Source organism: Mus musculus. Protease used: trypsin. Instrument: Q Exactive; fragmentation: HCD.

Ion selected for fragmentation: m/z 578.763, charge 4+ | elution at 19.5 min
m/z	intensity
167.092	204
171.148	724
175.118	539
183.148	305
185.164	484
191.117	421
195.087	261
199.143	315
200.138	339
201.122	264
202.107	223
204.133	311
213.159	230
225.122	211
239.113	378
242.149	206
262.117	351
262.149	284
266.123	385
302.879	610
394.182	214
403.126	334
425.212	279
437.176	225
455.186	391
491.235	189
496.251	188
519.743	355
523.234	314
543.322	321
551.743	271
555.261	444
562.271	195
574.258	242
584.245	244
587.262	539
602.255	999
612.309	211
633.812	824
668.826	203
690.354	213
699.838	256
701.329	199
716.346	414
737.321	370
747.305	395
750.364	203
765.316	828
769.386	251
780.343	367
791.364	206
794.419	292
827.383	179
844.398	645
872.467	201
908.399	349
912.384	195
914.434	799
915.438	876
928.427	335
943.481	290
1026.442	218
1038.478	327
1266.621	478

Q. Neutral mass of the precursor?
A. Using (m/z − 1.00728) × 4, the mass is 2311.023 Da.

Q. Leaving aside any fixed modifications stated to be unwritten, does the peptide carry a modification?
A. Yes. The peptide carries the following: oxidation on M15.

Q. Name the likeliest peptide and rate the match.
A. HTTDFYFNIAGHQAM(ox)HYSR
Probability correct: 99%

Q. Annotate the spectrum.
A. y1 (175.118), b2 (239.113), int(IAG) (242.149), y2 (262.149), int(AGH) (266.123), int(AGHQ) (394.182), y3 (425.212), b4-18 (437.176), b4 (455.186), y8-64(2+) (491.235), y9-64(2+) (519.743), y8(2+) (523.234), y9(2+) (551.743), y10-64(2+) (555.261), y4 (562.271), prec-18(4+) (574.258), b5-18 (584.245), y10(2+) (587.262), b5 (602.255), y6-64 (716.346), a6 (737.321), b6-18 (747.305), b6 (765.316), y6 (780.343), y7-64 (844.398), y7 (908.399), b7 (912.384), y9-64 (1038.478)

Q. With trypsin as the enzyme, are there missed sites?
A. None present.

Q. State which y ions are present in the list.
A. y1, y2, y3, y4, y6, y7, y8, y9 and y10.